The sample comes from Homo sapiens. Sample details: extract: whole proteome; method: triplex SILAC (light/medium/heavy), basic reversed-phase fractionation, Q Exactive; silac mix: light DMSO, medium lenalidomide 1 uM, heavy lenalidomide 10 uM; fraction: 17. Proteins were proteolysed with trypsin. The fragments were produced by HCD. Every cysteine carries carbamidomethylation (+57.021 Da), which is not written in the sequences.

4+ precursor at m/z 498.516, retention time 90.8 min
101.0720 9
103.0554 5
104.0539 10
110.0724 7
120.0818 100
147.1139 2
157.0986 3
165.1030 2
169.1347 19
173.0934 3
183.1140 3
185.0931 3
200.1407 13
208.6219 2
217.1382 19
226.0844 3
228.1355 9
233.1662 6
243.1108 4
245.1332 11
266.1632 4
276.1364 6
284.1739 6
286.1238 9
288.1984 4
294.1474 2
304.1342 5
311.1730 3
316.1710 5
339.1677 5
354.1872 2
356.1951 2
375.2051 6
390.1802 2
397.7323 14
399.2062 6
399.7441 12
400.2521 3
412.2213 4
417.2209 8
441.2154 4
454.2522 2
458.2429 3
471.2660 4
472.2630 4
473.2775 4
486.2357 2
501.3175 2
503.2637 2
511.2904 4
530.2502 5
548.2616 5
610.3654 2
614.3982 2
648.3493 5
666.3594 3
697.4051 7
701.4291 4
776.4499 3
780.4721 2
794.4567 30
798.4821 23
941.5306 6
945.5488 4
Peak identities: 101.07 is imm(Q); 104.05 is imm(M); 110.07 is imm(H); 120.08 is imm(F); 147.11 is y1; 157.10 is int(PS-CO); 173.09 is int(AT); 185.09 is int(PS); 200.14 is int(NL-CO); 217.14 is a2; 228.14 is int(NL); 243.11 is int(QN); 245.13 is b2; 266.16 is y2-H2O; 276.14 is int(FQ); 284.17 is y2; 286.12 is int(MAT-H2O); 304.13 is int(MAT); 316.17 is b3; 356.20 is int(QNL); 375.21 is int(NLF); 390.18 is int(FQN); 397.73 is y7²⁺; 399.21 is b4-H2O; 412.22 is int(PSIN); 417.22 is b4; 471.27 is y8²⁺; 503.26 is int(FQNL); 511.29 is int(PSINV); 530.25 is b5-H2O; 548.26 is b5; 610.37 is y5; 648.35 is int(PSINVH); 697.41 is y6; 776.45 is y7-H2O; 794.46 is y7; 941.53 is y8
Peptide candidates:
* LMATMFQNLFPSINVHK (0.99)
Modified residues: none
Theoretical neutral mass: 1990.0169 Da
Share of listed intensity explained: 72%
From protein: Suppressor of SWI4 1 homolog (PPAN, Q9NQ55)
Species: Homo sapiens
Precursor neutral mass: 1990.035 Da